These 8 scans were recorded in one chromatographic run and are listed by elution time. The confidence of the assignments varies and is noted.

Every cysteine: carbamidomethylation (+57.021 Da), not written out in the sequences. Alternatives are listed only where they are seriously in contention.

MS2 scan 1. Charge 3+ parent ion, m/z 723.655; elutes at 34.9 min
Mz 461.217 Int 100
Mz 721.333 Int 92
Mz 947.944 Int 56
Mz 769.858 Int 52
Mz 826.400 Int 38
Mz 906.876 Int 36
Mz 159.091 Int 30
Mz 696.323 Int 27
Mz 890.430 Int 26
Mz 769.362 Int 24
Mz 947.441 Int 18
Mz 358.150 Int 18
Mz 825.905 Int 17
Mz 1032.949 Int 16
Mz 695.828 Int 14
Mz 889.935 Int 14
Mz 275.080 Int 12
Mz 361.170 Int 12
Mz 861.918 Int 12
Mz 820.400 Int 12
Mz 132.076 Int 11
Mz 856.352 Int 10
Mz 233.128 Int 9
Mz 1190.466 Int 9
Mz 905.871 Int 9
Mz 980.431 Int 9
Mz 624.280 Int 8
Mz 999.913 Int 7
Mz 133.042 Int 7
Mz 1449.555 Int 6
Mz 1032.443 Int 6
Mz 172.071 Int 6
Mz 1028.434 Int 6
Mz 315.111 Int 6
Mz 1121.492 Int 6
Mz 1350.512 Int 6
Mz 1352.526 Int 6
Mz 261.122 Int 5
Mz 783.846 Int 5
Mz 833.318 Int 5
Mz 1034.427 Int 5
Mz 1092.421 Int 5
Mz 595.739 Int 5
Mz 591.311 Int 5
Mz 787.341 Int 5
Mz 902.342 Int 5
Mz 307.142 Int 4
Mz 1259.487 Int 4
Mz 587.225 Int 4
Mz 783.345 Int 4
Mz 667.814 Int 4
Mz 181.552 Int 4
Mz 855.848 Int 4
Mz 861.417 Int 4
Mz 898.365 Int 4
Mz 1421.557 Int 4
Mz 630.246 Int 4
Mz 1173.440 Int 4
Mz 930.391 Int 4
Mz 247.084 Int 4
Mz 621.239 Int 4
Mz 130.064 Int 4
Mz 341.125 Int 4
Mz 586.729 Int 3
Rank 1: NCDGALFGGRPCTGN[Deamidated]STVER [85%] / none of these [15%]
Matched peaks: 947.944 y18^2; 769.858 y14^2; 826.400 y15^2; 696.323 y13^2; 890.430 y17^2; 275.080 b2; 861.918 y16^2; 133.042 imm. C(cam); 1121.492 y10; 591.311 y5; 667.814 y12^2; 247.084 a2

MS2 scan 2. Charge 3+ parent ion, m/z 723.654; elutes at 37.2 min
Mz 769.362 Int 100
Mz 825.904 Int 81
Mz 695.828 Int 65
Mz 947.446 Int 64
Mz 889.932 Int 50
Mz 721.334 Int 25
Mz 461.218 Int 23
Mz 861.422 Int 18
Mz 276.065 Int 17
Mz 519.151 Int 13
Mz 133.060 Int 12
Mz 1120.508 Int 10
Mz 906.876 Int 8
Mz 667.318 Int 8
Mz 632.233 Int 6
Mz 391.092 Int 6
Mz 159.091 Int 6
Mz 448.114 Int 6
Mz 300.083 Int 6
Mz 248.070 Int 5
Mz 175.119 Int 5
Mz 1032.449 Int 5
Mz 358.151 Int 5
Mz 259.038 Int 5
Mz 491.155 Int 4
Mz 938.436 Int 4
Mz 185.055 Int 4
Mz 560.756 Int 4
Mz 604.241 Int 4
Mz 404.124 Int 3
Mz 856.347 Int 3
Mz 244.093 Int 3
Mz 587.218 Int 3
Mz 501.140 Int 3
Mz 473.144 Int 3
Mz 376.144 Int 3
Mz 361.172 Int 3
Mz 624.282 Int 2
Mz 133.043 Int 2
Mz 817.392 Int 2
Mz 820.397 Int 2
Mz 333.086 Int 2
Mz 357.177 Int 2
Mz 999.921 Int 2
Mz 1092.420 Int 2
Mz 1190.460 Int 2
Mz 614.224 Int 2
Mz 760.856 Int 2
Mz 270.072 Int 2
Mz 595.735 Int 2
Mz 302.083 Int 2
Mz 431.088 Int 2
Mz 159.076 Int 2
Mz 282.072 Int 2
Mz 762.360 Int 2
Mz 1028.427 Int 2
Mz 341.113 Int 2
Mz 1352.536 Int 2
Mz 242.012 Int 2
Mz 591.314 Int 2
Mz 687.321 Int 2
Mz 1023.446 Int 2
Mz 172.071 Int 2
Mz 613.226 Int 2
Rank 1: N[Deamidated]CDGALFGGRPCTGNSTVER [99%]
Matched peaks: 769.362 y14^2; 825.904 y15^2; 695.828 y13^2; 947.446 y18^2; 889.932 y17^2; 861.422 y16^2; 276.065 b2; 519.151 b5; 1120.508 y10; 667.318 y12^2; 632.233 b6; 391.092 b3; 448.114 b4; 248.070 a2; 175.119 y1; 259.038 b2-NH3; 491.155 a5; 938.436 y18-H2O^2; 560.756 y10^2; 604.241 a6; 404.124 internal-CDGA; 244.093 internal-DGA; 501.140 b5-H2O; 133.043 imm. C(cam); 817.392 y15-NH3^2; 333.086 internal-CDG; 357.177 internal-DGAL; 614.224 b6-H2O; 760.856 y14-NH3^2; 431.088 b4-NH3; 159.076 internal-TG; 591.314 y5; 687.321 y13-NH3^2; 1023.446 y9; 172.071 internal-GN

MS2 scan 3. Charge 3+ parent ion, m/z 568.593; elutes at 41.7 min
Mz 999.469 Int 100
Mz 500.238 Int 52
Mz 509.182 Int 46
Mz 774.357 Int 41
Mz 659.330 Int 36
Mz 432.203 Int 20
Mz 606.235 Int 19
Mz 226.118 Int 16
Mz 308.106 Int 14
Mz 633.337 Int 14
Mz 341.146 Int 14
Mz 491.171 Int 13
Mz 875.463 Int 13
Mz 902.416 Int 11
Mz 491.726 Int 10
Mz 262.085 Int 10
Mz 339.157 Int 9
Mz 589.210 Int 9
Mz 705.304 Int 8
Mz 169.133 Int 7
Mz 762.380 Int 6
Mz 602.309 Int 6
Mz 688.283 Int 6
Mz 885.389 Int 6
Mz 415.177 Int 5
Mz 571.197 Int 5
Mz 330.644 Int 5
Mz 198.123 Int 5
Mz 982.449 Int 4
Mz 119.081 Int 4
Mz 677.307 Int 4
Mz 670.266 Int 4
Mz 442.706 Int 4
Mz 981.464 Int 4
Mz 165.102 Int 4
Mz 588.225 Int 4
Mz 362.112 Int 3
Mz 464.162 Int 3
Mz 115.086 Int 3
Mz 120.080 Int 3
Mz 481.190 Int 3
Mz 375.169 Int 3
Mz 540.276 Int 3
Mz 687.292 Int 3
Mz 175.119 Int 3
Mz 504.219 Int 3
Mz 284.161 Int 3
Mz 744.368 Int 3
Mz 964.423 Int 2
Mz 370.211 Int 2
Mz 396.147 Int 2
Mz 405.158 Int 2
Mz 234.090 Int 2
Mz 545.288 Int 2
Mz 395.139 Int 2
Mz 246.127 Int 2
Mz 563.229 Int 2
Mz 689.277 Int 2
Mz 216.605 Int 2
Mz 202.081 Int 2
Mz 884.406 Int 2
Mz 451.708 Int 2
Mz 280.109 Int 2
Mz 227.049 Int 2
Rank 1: FCSNPVPQN[Deamidated]GGLPCR [99%]
Matched peaks: 999.469 y9; 500.238 y9^2; 509.182 b4; 774.357 y7; 659.330 y6; 432.203 y3; 606.235 b5; 226.118 internal-PQ; 308.106 b2; 341.146 internal-PQN[Deamidated]; 491.171 b4-H2O; 902.416 y8; 491.726 y9-NH3^2; 589.210 b5-NH3; 705.304 b6; 602.309 y5; 688.283 b6-NH3; 885.389 y8-NH3; 415.177 y3-NH3; 198.123 internal-PQ-CO; 982.449 y9-NH3; 677.307 a6; 588.225 b5-H2O; 362.112 internal-CSN; 120.080 imm. F; 481.190 a4; 687.292 b6-H2O; 175.119 y1; 545.288 y4; 395.139 b3; 216.605 y3^2; 202.081 internal-SN; 451.708 y8^2; 280.109 a2

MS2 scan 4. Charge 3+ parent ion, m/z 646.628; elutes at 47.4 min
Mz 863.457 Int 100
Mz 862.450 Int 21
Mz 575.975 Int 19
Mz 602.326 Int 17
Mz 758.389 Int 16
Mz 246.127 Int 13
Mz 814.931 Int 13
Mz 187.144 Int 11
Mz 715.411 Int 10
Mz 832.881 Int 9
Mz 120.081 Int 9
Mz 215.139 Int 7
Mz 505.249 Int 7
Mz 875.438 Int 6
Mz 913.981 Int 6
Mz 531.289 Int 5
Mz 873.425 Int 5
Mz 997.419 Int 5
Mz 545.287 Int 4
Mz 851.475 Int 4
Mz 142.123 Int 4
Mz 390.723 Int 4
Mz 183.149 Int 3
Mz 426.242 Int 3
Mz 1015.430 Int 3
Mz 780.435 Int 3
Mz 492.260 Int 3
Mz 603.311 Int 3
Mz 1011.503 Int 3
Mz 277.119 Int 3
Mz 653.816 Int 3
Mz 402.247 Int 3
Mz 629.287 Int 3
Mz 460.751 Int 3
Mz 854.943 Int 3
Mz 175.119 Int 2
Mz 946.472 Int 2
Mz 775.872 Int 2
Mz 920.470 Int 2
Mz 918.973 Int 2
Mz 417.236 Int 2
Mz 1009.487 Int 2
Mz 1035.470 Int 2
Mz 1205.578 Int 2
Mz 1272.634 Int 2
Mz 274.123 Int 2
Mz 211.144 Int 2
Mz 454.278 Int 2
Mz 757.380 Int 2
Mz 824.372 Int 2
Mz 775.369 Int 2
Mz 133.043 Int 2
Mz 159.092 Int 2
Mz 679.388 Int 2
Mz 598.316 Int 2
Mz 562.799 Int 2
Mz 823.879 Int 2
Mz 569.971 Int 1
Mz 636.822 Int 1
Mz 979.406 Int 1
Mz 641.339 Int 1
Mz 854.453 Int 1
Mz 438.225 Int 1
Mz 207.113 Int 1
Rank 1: CIDGWTGLDCSKPICR [85%] / none of these [15%]
Matched peaks: 246.127 a2; 832.881 y14^2; 545.287 y4; 653.816 y11^2; 175.119 y1; 775.872 y13^2 13C; 1035.470 y8; 1205.578 y10; 274.123 b2; 824.372 y14-NH3^2; 775.369 y13^2; 133.043 a1; 159.092 imm. W; 823.879 y14-H2O^2

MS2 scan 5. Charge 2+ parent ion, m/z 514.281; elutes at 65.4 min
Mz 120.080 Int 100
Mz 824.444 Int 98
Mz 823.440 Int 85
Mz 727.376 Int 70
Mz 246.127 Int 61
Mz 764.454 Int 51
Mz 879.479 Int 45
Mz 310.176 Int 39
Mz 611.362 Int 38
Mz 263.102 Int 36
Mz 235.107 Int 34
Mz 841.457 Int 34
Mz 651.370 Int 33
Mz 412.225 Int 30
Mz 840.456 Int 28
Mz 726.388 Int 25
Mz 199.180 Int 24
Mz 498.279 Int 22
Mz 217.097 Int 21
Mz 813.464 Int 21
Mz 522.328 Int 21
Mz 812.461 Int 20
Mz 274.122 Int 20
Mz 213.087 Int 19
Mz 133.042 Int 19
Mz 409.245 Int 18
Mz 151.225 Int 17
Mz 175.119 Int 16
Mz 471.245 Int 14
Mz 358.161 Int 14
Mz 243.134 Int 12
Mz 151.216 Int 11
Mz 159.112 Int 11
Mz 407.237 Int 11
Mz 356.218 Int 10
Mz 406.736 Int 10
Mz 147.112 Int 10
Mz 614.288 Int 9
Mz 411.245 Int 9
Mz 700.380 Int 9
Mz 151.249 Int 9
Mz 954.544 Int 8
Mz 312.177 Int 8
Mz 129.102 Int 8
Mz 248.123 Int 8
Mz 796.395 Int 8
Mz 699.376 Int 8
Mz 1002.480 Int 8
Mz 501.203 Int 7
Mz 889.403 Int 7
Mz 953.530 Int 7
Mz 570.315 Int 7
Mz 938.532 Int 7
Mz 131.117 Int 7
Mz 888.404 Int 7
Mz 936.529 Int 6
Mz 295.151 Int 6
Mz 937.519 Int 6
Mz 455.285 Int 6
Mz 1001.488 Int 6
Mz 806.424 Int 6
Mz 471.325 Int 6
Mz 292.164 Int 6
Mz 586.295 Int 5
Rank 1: FDIEIVYK selected as M+1 [99%]
Matched peaks: 120.080 imm. F; 764.454 y6; 879.479 y7; 310.176 y2; 263.102 b2; 235.107 a2; 651.370 y5; 522.328 y4; 409.245 y3; 471.245 internal-DIEI; 358.161 internal-DIE; 356.218 internal-IEI; 147.112 y1; 700.380 b6-H2O 13C; 129.102 y1-H2O; 699.376 b6-H2O; 455.285 internal-IEIV; 292.164 y2-H2O

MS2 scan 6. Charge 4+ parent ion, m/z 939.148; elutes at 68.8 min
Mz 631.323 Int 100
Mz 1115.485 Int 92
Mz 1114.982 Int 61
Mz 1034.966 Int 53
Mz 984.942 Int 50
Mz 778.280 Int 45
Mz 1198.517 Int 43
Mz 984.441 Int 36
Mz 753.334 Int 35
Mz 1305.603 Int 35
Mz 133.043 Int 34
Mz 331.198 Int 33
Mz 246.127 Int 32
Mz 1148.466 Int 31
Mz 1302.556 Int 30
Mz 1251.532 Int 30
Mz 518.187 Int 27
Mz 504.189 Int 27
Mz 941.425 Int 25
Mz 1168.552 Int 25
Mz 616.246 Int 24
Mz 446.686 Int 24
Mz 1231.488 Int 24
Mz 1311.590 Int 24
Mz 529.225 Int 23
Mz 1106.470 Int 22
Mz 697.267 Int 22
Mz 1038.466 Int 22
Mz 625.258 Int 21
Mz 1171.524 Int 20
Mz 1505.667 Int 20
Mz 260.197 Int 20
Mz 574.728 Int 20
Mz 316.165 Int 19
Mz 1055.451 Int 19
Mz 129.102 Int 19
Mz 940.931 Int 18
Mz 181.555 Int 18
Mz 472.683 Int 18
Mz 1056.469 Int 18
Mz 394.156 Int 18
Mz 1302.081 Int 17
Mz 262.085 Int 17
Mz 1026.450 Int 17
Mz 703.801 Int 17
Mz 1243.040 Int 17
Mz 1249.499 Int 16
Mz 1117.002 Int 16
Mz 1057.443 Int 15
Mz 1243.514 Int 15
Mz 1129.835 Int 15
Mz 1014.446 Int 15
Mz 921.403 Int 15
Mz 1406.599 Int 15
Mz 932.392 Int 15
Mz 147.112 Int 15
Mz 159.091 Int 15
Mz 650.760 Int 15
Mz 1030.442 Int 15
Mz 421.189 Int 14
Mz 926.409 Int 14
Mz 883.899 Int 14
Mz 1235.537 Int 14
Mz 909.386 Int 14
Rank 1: M[Oxidation]YSEHNPCLTCLCTSNFNEAHLEEFCTEIK selected as M+3 [90%] / MYSEH[Oxidation]NPCLTCLCTSNFNEAHLEEFCTEIK selected as M+3 [5%]
The site of the modification is ambiguous.
Matched peaks for the first candidate: 1115.485 y18^2 13C; 1114.982 y18^2; 1034.966 y17^2; 984.942 y16^2 13C; 778.280 b6; 984.441 y16^2; 1305.603 y10; 133.043 imm. C(cam); 1148.466 b9; 1251.532 y20^2; 518.187 b8^2; 941.425 y15^2 13C; 1168.552 y9; 616.246 b10-H2O^2; 1231.488 b10-H2O; 1106.470 y18-NH3^2; 625.258 b10^2; 1171.524 y19^2; 1505.667 y12; 260.197 y2; 574.728 b9^2; 129.102 y1-H2O; 940.931 y15^2; 1302.081 y21^2; 262.085 internal-TC; 1026.450 y17-NH3^2; 1243.040 y20-NH3^2; 1249.499 b10; 147.112 y1; 883.899 y14^2; 909.386 y7-NH3

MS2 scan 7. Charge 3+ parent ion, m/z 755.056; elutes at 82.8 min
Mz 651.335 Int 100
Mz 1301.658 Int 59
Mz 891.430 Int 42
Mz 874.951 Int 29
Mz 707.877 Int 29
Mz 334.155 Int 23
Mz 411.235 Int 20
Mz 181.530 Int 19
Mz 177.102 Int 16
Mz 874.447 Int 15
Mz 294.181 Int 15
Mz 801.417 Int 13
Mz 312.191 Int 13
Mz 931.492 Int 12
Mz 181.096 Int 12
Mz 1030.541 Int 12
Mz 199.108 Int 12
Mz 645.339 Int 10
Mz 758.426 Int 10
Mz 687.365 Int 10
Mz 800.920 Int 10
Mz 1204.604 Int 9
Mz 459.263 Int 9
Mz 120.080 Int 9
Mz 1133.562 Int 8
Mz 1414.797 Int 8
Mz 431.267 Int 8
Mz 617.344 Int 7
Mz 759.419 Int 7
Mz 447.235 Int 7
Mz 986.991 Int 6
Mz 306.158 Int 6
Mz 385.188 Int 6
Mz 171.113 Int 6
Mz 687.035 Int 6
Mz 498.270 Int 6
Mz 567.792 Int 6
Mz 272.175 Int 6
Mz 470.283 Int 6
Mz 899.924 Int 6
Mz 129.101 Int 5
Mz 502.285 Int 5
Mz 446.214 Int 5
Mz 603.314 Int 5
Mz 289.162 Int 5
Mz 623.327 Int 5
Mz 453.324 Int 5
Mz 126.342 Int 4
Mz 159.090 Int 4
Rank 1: GFPTLFWIPAGGKPVNYEGGR [90%]
Matched peaks: 651.335 y13^2; 1301.658 y13; 891.430 y8; 874.951 y16^2 13C; 707.877 y14^2; 334.155 internal-FW; 411.235 internal-PAGGK; 177.102 a2; 874.447 y16^2; 294.181 internal-PTL-H2O; 801.417 y15^2 13C; 312.191 internal-PTL; 181.096 internal-PT-H2O; 199.108 internal-PT; 645.339 b6-H2O; 758.426 internal-PTLFWI; 800.920 y15^2; 1204.604 y12; 459.263 internal-FPTL; 120.080 imm. F; 1133.562 y11; 447.235 internal-LFW; 306.158 internal-FW-CO; 385.188 b4-H2O; 171.113 internal-PT-CO; 498.270 b5-H2O; 446.214 y8^2; 289.162 y3; 159.090 imm. W

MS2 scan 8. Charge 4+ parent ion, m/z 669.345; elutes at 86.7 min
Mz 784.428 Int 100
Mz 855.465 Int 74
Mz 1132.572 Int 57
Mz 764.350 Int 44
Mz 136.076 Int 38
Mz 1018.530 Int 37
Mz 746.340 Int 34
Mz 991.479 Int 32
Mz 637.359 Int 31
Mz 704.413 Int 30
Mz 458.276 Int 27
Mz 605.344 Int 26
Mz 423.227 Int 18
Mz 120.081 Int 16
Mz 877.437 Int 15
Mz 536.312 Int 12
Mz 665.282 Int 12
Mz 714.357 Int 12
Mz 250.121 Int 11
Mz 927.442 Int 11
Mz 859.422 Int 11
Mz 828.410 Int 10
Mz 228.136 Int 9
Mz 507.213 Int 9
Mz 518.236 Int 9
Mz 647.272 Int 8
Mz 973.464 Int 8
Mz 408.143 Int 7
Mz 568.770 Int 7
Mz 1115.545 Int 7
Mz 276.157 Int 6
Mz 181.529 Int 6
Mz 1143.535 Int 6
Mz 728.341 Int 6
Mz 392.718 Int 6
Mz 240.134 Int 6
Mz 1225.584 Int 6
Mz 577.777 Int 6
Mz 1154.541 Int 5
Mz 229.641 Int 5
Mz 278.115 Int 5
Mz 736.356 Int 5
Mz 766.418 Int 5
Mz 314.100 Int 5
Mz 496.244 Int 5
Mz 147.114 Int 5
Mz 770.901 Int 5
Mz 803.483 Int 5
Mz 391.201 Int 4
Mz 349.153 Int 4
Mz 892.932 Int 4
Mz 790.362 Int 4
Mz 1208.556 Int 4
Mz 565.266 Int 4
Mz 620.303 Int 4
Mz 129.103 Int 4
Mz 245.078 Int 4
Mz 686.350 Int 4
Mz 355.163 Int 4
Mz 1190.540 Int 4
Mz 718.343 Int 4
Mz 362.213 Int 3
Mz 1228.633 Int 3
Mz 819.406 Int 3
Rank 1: FPAN[Deamidated]GLLHYNIEGIDESVVFPVSR [65%] / FPANGLLHYN[Deamidated]IEGIDESVVFPVSR [15%] / none of these [20%]
The site of the modification is ambiguous.
Matched peaks for the first candidate: 136.076 imm. Y; 704.413 y6; 458.276 y4; 605.344 y5; 120.081 imm. F; 714.357 b13^2; 927.442 b17-H2O^2; 828.410 b15^2; 229.641 y4^2; 770.901 b14^2; 803.483 y7; 391.201 internal-YNI; 892.932 b16^2; 819.406 b15-H2O^2

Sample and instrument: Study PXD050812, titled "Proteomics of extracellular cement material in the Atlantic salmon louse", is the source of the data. Species: Lepeophtheirus salmonis. The study characterises major vault protein paralogues in the salmon louse and their expression across tissues. A single gel band at about 100 kDa from cement of adult female lice was analysed by proteomics to identify the protein. Cement dissected from adult female lice, SDS-PAGE with colloidal Coomassie, 100 kDa band excised, in-gel reduction, alkylation and trypsin digestion; nanoLC C18 Orbitrap Eclipse with FAIMS, DDA. Protease: trypsin. MS/MS on Orbitrap Eclipse, fragmentation by HCD.